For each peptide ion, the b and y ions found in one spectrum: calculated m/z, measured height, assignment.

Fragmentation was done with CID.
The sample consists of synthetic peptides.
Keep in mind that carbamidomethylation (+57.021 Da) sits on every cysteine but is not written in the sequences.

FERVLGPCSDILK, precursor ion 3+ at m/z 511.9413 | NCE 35
147.113;2% (y1), 187.144;1% (y3²⁺),
217.113;1% (b3²⁺), 260.197;5% (y2),
277.118;7% (b2), 288.174;1% (y5²⁺),
323.190;11% (b5²⁺), 351.700;7% (b6²⁺),
368.189;1% (y6²⁺), 373.281;10% (y3),
400.227;7% (b7²⁺), 416.715;100% (y7²⁺),
433.219;8% (b3), 445.226;62% (y8²⁺),
480.242;17% (b8²⁺), 488.308;6% (y4),
501.768;13% (y9²⁺), 532.288;11% (b4),
551.302;2% (y10²⁺), 575.340;37% (y5),
581.271;11% (b10²⁺), 629.353;82% (y11²⁺),
637.814;10% (b11²⁺), 645.372;54% (b5),
693.874;36% (y12²⁺), 694.356;36% (b12²⁺),
702.393;74% (b6), 735.371;26% (y6),
799.446;1% (b7), 832.423;19% (y7),
889.445;26% (y8), 959.477;1% (b8),
1002.529;1% (y9), 1046.509;1% (b9),
1101.597;1% (y10), 1161.536;1% (b10),
1257.698;1% (y11), 1274.620;1% (b11)

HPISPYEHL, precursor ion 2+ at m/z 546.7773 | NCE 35
218.121;1% (b4²⁺), 235.119;32% (b2),
269.161;15% (y2), 281.137;1% (y4²⁺),
329.663;1% (y5²⁺), 348.179;2% (b6²⁺),
348.203;2% (b3), 398.203;4% (y3),
412.701;8% (b7²⁺), 429.721;1% (y7²⁺),
435.235;3% (b4), 478.248;100% (y8²⁺),
481.230;79% (b8²⁺), 532.288;1% (b5),
561.267;1% (y4), 658.320;12% (y5),
695.351;2% (b6), 745.352;37% (y6),
824.394;20% (b7), 858.436;36% (y7),
955.488;24% (y8), 961.453;1% (b8)

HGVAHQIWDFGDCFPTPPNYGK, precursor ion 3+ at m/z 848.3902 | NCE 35
289.650;2% (y5²⁺), 294.156;3% (b3),
315.659;5% (b6²⁺), 338.177;4% (y6²⁺),
365.193;4% (b4), 367.198;7% (y3),
372.201;8% (b7²⁺), 388.701;2% (y7²⁺),
437.227;5% (y8²⁺), 481.241;1% (y4),
502.252;4% (b5), 510.761;7% (y9²⁺),
522.754;20% (b9²⁺), 578.293;7% (y5),
624.799;11% (b11²⁺), 630.311;13% (b6),
648.290;5% (y11²⁺), 675.346;61% (y6),
676.801;24% (y12²⁺), 682.313;26% (b12²⁺),
743.395;25% (b7), 750.335;13% (y13²⁺),
762.328;42% (b13²⁺), 776.394;17% (y7),
835.862;100% (b14²⁺), 873.446;83% (y8),
884.388;10% (b15²⁺), 900.888;17% (y15²⁺),
929.474;14% (b8), 934.912;75% (b16²⁺),
957.430;7% (y16²⁺), 1020.515;25% (y9),
1021.459;10% (y17²⁺), 1031.965;5% (b18²⁺),
1044.501;15% (b9), 1088.987;12% (b19²⁺),
1089.989;11% (y18²⁺), 1175.042;3% (y20²⁺),
1180.546;14% (y10), 1191.569;7% (b10),
1199.029;6% (b21²⁺), 1248.591;8% (b11),
1295.573;8% (y11), 1352.594;11% (y12),
1363.618;7% (b12), 1499.662;5% (y13),
1523.648;3% (b13), 1614.689;3% (y14),
1670.717;3% (b14), 1800.769;1% (y15),
1868.817;1% (b16)